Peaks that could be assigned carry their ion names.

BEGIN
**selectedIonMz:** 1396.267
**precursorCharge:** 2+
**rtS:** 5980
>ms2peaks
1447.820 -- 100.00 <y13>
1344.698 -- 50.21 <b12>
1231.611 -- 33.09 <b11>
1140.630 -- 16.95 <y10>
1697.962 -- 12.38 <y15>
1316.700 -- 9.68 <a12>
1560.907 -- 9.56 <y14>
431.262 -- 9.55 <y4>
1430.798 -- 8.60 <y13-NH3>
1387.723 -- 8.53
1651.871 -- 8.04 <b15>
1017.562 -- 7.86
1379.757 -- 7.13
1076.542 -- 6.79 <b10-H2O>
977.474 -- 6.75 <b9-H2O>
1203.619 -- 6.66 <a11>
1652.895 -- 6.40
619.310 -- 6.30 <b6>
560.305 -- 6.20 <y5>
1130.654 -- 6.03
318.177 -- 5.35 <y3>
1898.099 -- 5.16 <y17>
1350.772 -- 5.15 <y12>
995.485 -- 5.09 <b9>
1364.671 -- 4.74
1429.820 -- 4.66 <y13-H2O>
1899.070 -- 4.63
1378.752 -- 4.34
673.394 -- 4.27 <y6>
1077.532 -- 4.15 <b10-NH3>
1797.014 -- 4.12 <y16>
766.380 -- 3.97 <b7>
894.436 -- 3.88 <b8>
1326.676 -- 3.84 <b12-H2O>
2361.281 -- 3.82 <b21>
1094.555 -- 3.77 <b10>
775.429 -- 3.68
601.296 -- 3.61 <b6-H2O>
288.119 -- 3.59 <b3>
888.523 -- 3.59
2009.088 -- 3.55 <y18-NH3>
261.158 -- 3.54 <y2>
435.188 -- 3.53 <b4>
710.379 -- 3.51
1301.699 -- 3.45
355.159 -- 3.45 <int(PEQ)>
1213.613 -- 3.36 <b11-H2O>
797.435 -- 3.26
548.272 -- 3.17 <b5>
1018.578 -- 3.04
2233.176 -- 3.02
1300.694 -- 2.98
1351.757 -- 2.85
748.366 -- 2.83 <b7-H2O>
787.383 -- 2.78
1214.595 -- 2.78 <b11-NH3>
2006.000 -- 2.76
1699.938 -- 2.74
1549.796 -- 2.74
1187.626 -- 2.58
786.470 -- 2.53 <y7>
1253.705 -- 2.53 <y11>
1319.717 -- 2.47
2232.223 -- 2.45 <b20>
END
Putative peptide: TGEFLAFQTVHLPPLPEQLLELGNK
ID confidence: 0.99
Other candidates: nothing close
Modifications: none; Monoisotopic mass: 2790.4956 Da; Explained intensity: 80%; Bonds covered: 19 of 24; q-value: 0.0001; Protein match: Outer kinetochore KNL1 complex subunit KNL1 (KNL1, Q8NG31); Position in protein: 1594-1618; Taxon: Homo sapiens; Observed mass: 2790.519 Da; Order not shown by the fragments: T1-E3, P16-Q18, N24-K25

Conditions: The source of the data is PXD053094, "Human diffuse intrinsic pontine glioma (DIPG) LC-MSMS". The analysed material came from Homo sapiens. Sample conditions: material: anti-Flag immunoprecipitate from whole-cell lysate; extract: Flag affinity pull-down, SDS-PAGE gel bands. Digestion protease: trypsin. Note that the data were acquired on Q Exactive HF with HCD fragmentation.